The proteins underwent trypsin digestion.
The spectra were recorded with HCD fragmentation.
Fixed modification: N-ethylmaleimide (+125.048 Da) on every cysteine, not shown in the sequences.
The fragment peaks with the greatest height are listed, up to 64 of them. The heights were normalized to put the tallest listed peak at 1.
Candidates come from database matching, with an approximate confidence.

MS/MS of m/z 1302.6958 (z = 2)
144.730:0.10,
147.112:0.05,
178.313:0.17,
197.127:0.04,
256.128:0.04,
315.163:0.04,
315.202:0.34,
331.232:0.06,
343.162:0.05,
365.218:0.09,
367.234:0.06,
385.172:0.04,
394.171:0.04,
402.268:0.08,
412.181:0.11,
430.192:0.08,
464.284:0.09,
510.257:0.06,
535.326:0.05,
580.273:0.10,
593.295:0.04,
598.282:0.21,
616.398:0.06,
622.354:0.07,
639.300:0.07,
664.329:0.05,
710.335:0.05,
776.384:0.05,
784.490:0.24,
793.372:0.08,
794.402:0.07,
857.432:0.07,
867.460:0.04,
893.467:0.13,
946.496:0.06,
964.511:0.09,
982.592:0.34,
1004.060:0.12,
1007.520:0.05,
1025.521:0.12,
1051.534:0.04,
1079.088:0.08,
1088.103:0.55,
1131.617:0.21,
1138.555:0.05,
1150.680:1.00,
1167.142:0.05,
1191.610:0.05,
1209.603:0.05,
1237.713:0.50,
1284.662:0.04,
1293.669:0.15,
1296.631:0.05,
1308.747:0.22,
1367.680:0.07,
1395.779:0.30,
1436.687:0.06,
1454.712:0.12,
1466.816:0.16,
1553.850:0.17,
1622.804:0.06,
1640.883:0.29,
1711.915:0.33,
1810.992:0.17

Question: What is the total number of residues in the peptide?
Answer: The peptide has 29 residues.

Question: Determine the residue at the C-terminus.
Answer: The residue is lysine (K).

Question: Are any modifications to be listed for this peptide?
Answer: No modifications to list.

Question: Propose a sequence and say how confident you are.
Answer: EAAASPAPVVASSASASPAPTPATLAALK (high)

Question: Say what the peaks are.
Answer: y1 = 147.112, int PV = 197.127, int ASP = 256.128, a4 = 315.163, y3 = 331.232, b4 = 343.162, int PAPV = 365.218, int APVV = 367.234, y4 = 402.268, b5-H2O = 412.181, b5 = 430.192, int PAPVV = 464.284, int PAPVVA = 535.326, b7-H2O = 580.273, b7 = 598.282, y6 = 616.398, b9-H2O = 776.384, y8 = 784.490, b9 = 794.402, b10 = 893.467, b11-H2O = 946.496, b11 = 964.511, y10 = 982.592, y22++ = 1004.060, b12 = 1051.534, y24-H2O++ = 1079.088, y24++ = 1088.103, y25++ = 1131.617, b13 = 1138.555, y12 = 1150.680, y26++ = 1167.142, b14-H2O = 1191.610, b14 = 1209.603, y13 = 1237.713, parent-H2O++ = 1293.669, b15 = 1296.631, y14 = 1308.747, b16 = 1367.680, y15 = 1395.779, b17-H2O = 1436.687, b17 = 1454.712, y16 = 1466.816, y17 = 1553.850, b19 = 1622.804, y18 = 1640.883, y19 = 1711.915, y20 = 1810.992

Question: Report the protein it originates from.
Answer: Pin2-interacting protein X1 (AAT19DRAFT_16518, A0A2T0A3K2, Rhodotorula toruloides), residues 193 to 221 (not unique: other genes encoding it, 1).

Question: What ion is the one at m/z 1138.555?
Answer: The ion b13 gives the peak at m/z 1138.555; it corresponds to the first 13 residues (EAAASPAPVVASS), charge 1+.